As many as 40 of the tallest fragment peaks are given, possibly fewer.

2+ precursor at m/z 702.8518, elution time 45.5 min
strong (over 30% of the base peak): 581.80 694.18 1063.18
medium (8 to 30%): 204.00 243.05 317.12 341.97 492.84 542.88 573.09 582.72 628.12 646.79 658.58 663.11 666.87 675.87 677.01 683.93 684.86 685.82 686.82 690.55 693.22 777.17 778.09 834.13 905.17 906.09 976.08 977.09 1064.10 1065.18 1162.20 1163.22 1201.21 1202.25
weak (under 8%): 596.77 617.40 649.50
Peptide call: IEVSAQNC[Carbamidomethyl]WIGK, probability 0.99
PTMs: carbamidomethylation on C8; Elemental formula: C61H97N17O19S; Monoisotopic mass: 1403.6867 Da; Mass error: +1.6 ppm; Backbone bonds with an ion: 8 of 11; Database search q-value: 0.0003; Stretches of unproven order: I1-E2, C8-W9, G11-K12
Fragment annotation: y_10++ = 581.80, y_9 = 1063.18, y_6 = 777.17, y_7 = 905.17, y_9 M+1 = 1064.10, b_2 = 243.05, y_10 = 1162.20, b_6 = 628.12, y_8 = 976.08, b_10 = 1201.21, y_10 M+1 = 1163.22, y_7 M+1 = 906.09, y_3 = 317.12, y_6 M+1 = 778.09, y_8 M+1 = 977.09, y_2 = 204.00, y_5 = 663.11, b_3 = 341.97

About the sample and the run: The proteins had been digested by trypsin. Precursor fragmentation: CID. The fragment scans are low resolution (about ±0.5 m/z).